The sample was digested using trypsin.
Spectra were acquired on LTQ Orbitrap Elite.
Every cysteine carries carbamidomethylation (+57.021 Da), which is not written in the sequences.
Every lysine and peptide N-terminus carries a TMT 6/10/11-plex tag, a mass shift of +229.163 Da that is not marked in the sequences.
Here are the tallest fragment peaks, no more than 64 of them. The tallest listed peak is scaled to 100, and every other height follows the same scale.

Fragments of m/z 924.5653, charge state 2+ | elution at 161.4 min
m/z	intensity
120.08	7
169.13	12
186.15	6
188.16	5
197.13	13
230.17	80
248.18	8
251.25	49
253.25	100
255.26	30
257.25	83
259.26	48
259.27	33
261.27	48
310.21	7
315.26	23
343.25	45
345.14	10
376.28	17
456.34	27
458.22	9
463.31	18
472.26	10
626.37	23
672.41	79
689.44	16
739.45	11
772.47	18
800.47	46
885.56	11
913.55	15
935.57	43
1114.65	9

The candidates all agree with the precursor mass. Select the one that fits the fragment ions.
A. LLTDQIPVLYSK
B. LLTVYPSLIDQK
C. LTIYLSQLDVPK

Option A. Count of matched b and y ions: 10 for A, 3 for B and 2 for C.

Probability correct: 0.99
Peak annotations: 230.17 is tag ion; 310.21 is int. IPV; 315.26 is a1; 343.25 is b1; 345.14 is int. TDQ; 376.28 is y1; 456.34 is b2; 458.22 is int. LTDQ; 463.31 is y2; 626.37 is y3; 672.41 is b4; 739.45 is y4; 772.47 is a5; 800.47 is b5; 885.56 is a6; 913.55 is b6; 935.57 is y6